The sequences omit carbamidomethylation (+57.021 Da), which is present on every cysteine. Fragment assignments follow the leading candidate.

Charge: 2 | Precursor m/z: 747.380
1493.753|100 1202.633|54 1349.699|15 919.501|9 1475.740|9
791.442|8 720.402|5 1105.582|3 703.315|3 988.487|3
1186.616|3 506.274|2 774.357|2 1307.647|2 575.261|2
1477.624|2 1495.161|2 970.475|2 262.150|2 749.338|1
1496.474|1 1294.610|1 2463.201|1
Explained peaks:
- y2, 262.15
- y4, 506.27
- b5, 575.26
- b6, 703.32
- y5, 720.40
- b7, 774.36
- y6, 791.44
- y7, 919.50
- b8-H2O, 970.48
- b8, 988.49
- y8, 1105.58
- y9, 1202.63
- y10, 1349.70
- precursor, 1493.75
ID: GSFPWQAK[hydroxyisobutyryl]MISR
Confidence: very likely, 90%
Alternative assignments: n/a
Mods: hydroxyisobutyrylation on K8
Elemental formula: C68H104N18O18S
Intensity explained: 90%
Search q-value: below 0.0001
Protein match: Haptoglobin (Hp, Q61646)
Residues the ladder does not order: G1-S2, M9-I10, S11-R12

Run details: Source species: Mus musculus. Conditions of this sample: material: kidney. Enzyme: trypsin. Instrument = timsTOF Pro. Peaks come from MaxQuant's processed lists, in which most multiply charged fragments are given as 1+.